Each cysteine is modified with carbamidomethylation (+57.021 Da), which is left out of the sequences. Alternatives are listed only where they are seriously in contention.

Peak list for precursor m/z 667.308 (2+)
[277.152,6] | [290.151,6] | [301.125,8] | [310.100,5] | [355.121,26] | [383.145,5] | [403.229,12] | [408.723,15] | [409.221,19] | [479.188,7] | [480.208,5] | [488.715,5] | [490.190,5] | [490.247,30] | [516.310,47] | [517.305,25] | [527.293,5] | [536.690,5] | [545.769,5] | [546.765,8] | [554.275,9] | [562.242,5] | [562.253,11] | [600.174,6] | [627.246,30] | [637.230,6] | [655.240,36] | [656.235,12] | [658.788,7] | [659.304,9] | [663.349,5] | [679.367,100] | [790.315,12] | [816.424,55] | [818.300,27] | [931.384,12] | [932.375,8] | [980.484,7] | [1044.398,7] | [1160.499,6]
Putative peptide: (pyro)-EDQYHYLLDR (leaning, 70%); else other (doubtful, 30%)
Peaks accounted for:
[277.152,6] (internal YL) | [290.151,6] (?) | [301.125,8] (internal YH) | [310.100,5] (?) | [355.121,26] (b3) | [383.145,5] (?) | [403.229,12] (y3) | [408.723,15] (y6++) | [409.221,19] (?) | [479.188,7] (?) | [480.208,5] (?) | [488.715,5] (?) | [490.190,5] (?) | [490.247,30] (y7++) | [516.310,47] (y4) | [517.305,25] (?) | [527.293,5] (internal HYLL) | [536.690,5] (?) | [545.769,5] (y8-NH3++) | [546.765,8] (?) | [554.275,9] (y8++) | [562.242,5] (?) | [562.253,11] (?) | [600.174,6] (?) | [627.246,30] (a5) | [637.230,6] (b5-H2O) | [655.240,36] (b5) | [656.235,12] (?) | [658.788,7] (precursor-NH3++) | [659.304,9] (?) | [663.349,5] (?) | [679.367,100] (y5) | [790.315,12] (?) | [816.424,55] (y6) | [818.300,27] (b6) | [931.384,12] (b7) | [932.375,8] (?) | [980.484,7] (?) | [1044.398,7] (?) | [1160.499,6] (?)

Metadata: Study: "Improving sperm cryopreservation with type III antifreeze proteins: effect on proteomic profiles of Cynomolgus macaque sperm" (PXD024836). The sample: organism: Macaca fascicularis; material: sperm. Enzyme: trypsin. Mass spectrometer: timsTOF Pro.